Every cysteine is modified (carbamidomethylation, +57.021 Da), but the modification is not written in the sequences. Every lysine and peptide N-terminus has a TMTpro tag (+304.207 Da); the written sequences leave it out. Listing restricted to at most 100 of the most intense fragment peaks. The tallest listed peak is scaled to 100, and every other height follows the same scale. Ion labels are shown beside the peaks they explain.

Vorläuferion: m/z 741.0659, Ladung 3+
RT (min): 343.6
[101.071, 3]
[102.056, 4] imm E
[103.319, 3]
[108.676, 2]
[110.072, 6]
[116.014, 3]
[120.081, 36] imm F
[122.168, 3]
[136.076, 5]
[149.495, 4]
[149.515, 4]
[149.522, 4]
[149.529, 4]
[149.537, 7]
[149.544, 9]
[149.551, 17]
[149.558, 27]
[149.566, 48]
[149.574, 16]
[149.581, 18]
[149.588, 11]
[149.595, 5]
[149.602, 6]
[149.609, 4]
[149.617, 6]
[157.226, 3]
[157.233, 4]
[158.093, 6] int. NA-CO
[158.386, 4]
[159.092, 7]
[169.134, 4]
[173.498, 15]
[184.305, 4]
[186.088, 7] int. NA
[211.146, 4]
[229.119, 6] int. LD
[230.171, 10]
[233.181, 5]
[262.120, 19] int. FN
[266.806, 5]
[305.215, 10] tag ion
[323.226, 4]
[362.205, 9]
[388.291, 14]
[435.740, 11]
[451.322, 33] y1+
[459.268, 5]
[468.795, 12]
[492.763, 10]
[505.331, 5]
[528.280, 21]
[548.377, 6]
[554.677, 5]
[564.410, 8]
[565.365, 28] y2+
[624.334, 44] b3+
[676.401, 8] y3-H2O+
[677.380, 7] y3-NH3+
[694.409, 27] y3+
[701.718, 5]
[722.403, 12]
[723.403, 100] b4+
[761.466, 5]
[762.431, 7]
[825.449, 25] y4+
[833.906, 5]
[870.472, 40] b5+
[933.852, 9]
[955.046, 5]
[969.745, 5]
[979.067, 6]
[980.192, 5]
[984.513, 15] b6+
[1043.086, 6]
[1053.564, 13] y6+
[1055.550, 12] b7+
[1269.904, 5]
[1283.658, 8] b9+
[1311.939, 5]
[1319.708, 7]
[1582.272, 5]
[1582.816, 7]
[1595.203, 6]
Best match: GFDVFNALDLMENK
Match probability: 99%
Mods: only the fixed ones
Calculated mass: 2220.1746 Da
Intensity explained: 48%
Bond coverage: 11 of 13
Order not fixed by the main ion series: G1-D3

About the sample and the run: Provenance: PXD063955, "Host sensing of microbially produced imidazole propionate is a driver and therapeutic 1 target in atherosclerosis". This sample is of Mus musculus origin. Digest: trypsin. Instrument: Orbitrap Fusion, HCD.